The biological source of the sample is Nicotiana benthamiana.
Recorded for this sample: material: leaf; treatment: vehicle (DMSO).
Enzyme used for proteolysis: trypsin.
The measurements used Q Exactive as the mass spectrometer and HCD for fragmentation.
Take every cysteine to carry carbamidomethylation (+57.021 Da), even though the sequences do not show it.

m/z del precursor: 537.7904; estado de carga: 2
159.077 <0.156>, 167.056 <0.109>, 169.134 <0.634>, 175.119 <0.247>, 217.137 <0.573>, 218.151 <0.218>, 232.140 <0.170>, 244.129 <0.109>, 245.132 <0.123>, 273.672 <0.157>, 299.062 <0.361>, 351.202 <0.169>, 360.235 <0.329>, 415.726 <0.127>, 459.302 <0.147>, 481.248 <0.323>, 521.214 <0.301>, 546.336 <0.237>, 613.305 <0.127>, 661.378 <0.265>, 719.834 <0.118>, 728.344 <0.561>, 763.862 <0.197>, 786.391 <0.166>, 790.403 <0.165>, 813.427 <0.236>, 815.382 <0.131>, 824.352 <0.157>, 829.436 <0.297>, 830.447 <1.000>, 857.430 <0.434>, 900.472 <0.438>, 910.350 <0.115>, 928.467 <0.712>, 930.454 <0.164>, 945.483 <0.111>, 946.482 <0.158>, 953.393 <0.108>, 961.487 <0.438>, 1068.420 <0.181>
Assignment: LMGDRVNAAK [0.99]
Calculated mass: 1073.5652 Da
Matched intensity: 47%
Assignments: {"218.15": "y2+", "830.45": "y8+", "415.73": "y8++", "961.49": "y9+", "481.25": "y9++", "245.13": "b2+", "786.39": "b7+", "857.43": "b8+", "928.47": "b9+", "813.43": "y8-NH3+", "217.14": "a2+", "829.44": "a8+", "900.47": "a9+"}